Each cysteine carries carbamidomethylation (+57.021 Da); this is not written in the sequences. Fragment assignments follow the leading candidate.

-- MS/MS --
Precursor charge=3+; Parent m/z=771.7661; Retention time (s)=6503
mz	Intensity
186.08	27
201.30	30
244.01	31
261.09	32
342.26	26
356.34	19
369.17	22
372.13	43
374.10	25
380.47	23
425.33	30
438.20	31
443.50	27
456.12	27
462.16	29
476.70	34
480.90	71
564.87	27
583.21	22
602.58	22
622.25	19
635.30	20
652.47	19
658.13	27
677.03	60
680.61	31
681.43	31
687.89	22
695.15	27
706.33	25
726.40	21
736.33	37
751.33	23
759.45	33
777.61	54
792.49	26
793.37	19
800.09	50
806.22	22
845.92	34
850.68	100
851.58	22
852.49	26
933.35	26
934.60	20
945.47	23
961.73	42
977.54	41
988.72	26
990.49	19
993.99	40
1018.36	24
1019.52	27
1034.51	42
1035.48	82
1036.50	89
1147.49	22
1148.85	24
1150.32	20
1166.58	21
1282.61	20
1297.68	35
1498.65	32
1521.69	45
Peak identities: y2 244.01, b2 261.09, b3-H2O 372.13, b10 2+ or y5 583.21, a5 622.25, y6 680.61, b6 751.33, y8 850.68, y8 iso1 851.58, b7 852.49, b8-H2O 933.35, b19 2+ or y10 1035.48, b10-H2O 1147.49, y11 1148.85
Suggested sequence: EMELFTTVDVIGQGLPLLLPK - very high, 99%
Modified residues: none | Calculated mass: 2312.2702 Da | Precursor error: +2.7 ppm | Cleavages seen: 7 of 20 | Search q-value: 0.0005 | Species: Filifactor alocis | Observed mass: 2312.276 Da | Residues whose order the peaks leave open: E1-M2, E3-T6, V8-V10, I11-Q13, G14-L15, P16-L19, P20-K21

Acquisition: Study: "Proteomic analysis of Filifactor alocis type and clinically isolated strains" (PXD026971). Sample origin: Filifactor alocis. Conditions of this sample: material: cells; medium: fastidious anaerobe agar; time: 3 days; extract: tryptic digest (PreOmics iST). Cleavage enzyme: trypsin. Recorded with HCD fragmentation (instrument: Orbitrap Fusion). Fragments were measured at unit resolution, so match them within 0.5 m/z.